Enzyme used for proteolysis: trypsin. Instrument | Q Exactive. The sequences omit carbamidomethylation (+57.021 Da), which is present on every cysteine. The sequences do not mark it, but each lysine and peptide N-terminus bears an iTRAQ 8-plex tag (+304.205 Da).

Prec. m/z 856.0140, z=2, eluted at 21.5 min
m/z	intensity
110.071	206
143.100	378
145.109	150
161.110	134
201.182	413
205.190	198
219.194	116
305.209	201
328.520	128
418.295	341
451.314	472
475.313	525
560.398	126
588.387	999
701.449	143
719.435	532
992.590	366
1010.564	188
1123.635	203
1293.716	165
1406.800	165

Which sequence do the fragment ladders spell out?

Converting the precursor at m/z 856.0140 (2+) to neutral mass gives 1710.013 Da.

y fragments, read from the C-terminus, starting with one water and one proton (19.018):
y1 451.314: +432.296 = K(+304.21)
y2 588.387: +137.073 = H
y(n) 992.590: +404.203 = residues left unassigned
y(n) 1123.635: +131.045 = M
Remaining mass between the last y ion and MH+: 587.39 = residues left unassigned

Stepping through the b ions from the N-terminus, beginning from a proton (1.007):
b1 418.295: +417.288 = L/I with the terminal +304.21
b2 475.313: +57.018 = G
b4 719.435: +244.122 = a mass that would fit F + P, or L/I + M
b(n) 1010.564: +291.129 = a mass that would fit Q + Y
Step from the final b ion to the whole peptide (MH+ - H2O): 682.45 = residues left unassigned

The complement of y 1123.635 lies 113.08 from b 475.313: L/I
The complement of y 588.387 lies 113.08 from b 1010.564: L/I

These steps get as far as LGLM{291.129}LHK, leaving the gaps open. Mass does not tell L from I, so L stands for either.

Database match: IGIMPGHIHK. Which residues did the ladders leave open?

291.129: PGH, 291.133 by calculation
Whole peptide: calculated 1710.022 Da, measured 1710.013.

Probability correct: 0.99
What each peak is: 451.314 is y1, 588.387 is y2, 701.449 is y3, 992.590 is y6, 1123.635 is y7, 1293.716 is y9, 418.295 is b1, 475.313 is b2, 719.435 is b4, 1010.564 is b7, 560.398 is a3, 110.071 is imm H, 305.209 is cleaved tag